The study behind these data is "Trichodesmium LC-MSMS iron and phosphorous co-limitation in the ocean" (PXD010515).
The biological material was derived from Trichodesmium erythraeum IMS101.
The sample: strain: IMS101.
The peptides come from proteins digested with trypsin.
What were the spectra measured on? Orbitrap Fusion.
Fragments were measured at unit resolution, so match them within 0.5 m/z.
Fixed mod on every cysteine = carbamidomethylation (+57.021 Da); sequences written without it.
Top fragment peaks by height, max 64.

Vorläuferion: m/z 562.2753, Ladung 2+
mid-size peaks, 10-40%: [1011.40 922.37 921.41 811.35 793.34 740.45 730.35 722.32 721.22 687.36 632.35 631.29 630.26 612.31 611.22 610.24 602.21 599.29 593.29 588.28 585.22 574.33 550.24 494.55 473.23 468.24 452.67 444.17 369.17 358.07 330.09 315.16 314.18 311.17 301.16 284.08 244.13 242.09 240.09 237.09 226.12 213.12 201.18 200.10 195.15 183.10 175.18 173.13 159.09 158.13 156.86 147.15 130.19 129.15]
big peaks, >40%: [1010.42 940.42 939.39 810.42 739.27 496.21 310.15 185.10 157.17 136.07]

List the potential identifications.
#1 LAEAENWYK 0.99

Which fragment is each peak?
129.15 -> y1-H2O | 136.07 -> Imm-Y | 147.15 -> y1 | 157.17 -> a2 | 159.09 -> Imm-W | 185.10 -> b2 | 310.15 -> y2 | 314.18 -> b3 | 496.21 -> y3 | 593.29 -> y4-NH3 | 610.24 -> y4 | 739.27 -> y5 | 740.45 -> y5 isotope | 793.34 -> y6-NH3 | 810.42 -> y6 | 811.35 -> y6 isotope | 921.41 -> y7-H2O | 939.39 -> y7 | 940.42 -> y7 isotope | 1010.42 -> y8 | 1011.40 -> y8 isotope

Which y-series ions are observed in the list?
y1, y2, y3, y4, y5, y6, y7 and y8.

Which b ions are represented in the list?
b2 and b3.

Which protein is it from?
Glycosyl transferase, family 2 (Tery_2707, Q111C8), residues 61 to 69.